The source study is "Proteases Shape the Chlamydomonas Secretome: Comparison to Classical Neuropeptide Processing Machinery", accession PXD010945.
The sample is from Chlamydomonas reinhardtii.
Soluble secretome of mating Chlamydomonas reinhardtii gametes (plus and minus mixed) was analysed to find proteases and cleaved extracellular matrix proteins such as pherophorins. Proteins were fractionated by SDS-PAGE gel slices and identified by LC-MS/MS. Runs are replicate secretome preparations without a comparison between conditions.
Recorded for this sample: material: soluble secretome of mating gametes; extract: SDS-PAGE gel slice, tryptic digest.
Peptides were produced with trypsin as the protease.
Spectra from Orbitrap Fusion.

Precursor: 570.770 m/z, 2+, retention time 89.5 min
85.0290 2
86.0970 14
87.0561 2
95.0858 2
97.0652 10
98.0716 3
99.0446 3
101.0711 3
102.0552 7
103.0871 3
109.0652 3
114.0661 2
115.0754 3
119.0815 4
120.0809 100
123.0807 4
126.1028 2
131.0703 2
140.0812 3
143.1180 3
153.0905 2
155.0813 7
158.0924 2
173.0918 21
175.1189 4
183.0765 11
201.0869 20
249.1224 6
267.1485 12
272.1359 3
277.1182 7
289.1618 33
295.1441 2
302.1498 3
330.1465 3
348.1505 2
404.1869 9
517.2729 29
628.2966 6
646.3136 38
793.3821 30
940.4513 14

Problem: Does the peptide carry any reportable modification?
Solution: No modification to report.

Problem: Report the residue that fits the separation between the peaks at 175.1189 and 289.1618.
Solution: Between the peaks lies a gap of 114.0429, matching asparagine (N), for which the residue mass is 114.0429.

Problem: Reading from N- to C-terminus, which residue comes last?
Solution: R = arginine.

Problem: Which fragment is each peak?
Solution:
ion	m/z
imm(L/I)	86.0970
imm(N)	87.0561
a1	102.0552
imm(F)	120.0809
y1-NH3	158.0924
a2	173.0918
y1	175.1189
b2-H2O	183.0765
b2	201.0869
int. FE-CO	249.1224
int. FF-CO	267.1485
y2-NH3	272.1359
int. FE	277.1182
y2	289.1618
int. FF	295.1441
b3-H2O	330.1465
y3	404.1869
y4	517.2729
y5	646.3136
y6	793.3821
y7	940.4513

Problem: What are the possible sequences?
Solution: EAFFELDNR (very strong, 99%)

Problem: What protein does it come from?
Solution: protein-serine/threonine phosphatase (CHLRE_16g672397v5, A0A2K3CTY6), residues 144 to 152.

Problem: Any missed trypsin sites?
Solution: It has none.